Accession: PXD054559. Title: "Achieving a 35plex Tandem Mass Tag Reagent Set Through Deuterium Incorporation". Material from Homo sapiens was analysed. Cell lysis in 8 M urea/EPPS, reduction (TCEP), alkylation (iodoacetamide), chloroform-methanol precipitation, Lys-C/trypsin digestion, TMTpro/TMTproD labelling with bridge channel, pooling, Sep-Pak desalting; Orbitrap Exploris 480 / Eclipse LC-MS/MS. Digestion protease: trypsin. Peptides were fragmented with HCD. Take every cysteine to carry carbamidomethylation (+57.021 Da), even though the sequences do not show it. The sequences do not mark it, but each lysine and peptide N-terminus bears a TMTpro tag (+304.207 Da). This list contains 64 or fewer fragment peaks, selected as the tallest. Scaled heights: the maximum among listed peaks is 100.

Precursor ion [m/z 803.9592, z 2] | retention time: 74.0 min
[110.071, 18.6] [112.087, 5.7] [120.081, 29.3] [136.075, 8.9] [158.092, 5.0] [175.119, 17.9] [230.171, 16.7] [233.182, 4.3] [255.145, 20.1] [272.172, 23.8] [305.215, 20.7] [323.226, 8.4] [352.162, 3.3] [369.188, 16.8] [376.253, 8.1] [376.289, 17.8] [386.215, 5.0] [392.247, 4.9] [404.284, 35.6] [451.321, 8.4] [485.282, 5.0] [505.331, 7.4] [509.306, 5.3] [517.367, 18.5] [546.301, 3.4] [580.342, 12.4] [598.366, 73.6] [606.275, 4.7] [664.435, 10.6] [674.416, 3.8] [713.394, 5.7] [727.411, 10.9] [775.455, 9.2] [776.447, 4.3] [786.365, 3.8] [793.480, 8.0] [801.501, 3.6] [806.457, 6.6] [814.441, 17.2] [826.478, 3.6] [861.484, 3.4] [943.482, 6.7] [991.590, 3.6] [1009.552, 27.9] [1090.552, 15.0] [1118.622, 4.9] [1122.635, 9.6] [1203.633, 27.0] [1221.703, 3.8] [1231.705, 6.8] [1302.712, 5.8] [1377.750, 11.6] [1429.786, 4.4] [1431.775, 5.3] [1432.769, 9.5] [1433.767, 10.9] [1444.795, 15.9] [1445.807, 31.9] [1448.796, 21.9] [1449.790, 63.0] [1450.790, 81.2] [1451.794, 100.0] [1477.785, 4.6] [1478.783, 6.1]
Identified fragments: 112.087 -> imm(R-NH3); 120.081 -> imm(F); 158.092 -> y1-NH3; 175.119 -> y1; 255.145 -> y2-NH3; 272.172 -> y2; 305.215 -> cleaved tag; 369.188 -> y3-NH3; 376.289 -> a1; 386.215 -> y3; 404.284 -> b1; 485.282 -> y4; 517.367 -> b2; 598.366 -> y5; 664.435 -> b3; 713.394 -> y6; 793.480 -> b4; 814.441 -> y7; 943.482 -> y8; 1009.552 -> b6; 1090.552 -> y9; 1122.635 -> b7; 1203.633 -> y10; 1221.703 -> b8
Rank 1: VLFETDLVNPR
Match confidence: confident, 99%
PTMs: only the fixed ones; Chemical formula: C67[13C]7H120N16[15N]2O21; Theoretical neutral mass: 1605.9051 Da; Error: -0.8 ppm; Matched intensity: 44%; Backbone bonds with an ion: 10 of 10; From protein: Nidogen-1 (NID1, P14543); Residues: 1057-1067; Organism: Homo sapiens